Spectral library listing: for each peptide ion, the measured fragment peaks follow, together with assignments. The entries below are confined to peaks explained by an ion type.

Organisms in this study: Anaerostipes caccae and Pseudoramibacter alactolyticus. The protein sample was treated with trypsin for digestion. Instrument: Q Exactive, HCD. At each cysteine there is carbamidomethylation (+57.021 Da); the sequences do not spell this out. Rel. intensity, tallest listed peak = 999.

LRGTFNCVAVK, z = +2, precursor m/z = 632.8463
120.081 235 imm F
129.102 811 y1-H2O
130.086 549 y1-NH3
133.042 186 imm C(cam)
147.113 999 y1
246.181 199 y2
317.217 153 y3
425.206 180 b7²⁺
460.744 125 y8-H2O²⁺
689.369 211 b6
849.395 514 b7
920.472 325 y8-H2O
948.468 173 b8
991.503 216 a9
1019.499 667 b9
1118.566 264 b10
Certainty: very high, 99%

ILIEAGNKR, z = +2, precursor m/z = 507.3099
84.045 21 imm E-H2O
84.081 72 imm K-NH3
86.097 999 imm L/I
102.055 21 imm E
175.120 75 y1
199.181 450 a2
215.139 39 int. IE-CO
227.176 342 b2
243.134 46 int. IE
273.162 19 y5²⁺
328.677 51 y6-H2O²⁺
337.683 34 y6²⁺
340.258 20 b3
371.203 42 int. AGNK
394.224 142 y7²⁺
450.767 90 y8²⁺
474.280 76 y4
545.316 261 y5
674.358 355 y6
770.416 25 y7-NH3
787.443 403 y7
900.521 58 y8
Certainty: very high, 99%